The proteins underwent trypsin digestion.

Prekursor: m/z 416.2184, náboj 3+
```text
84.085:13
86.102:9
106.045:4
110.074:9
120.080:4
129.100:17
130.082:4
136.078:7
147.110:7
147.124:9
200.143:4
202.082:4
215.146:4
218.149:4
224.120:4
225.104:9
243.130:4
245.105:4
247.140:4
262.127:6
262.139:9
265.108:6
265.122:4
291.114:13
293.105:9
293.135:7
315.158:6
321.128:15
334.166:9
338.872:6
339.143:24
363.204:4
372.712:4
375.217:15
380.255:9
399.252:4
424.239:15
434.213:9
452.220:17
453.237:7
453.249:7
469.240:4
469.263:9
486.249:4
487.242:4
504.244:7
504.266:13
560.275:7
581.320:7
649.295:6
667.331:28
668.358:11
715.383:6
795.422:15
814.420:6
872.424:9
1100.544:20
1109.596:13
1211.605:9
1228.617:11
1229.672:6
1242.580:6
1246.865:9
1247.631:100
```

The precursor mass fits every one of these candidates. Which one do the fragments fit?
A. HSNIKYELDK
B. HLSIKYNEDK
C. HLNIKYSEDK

Answer: A, HSNIKYELDK. The b and y ion matches total 13 for A, 4 for B and 4 for C.

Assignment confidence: firm, 99%
Peak assignments: 147.110 = y1; 262.139 = y2; 375.217 = y3; 504.266 = y4; 667.331 = y5; 334.166 = y5^2; 795.422 = y6; 1109.596 = y9; 225.104 = b2; 339.143 = b3; 452.220 = b4; 872.424 = b7; 1100.544 = b9; 129.100 = y1-H2O; 130.082 = y1-NH3; 245.105 = y2-NH3; 486.249 = y4-H2O; 487.242 = y4-NH3; 649.295 = y5-H2O; 321.128 = b3-H2O; 434.213 = b4-H2O; 363.204 = b6-H2O^2; 110.074 = Imm-H; 136.078 = Imm-Y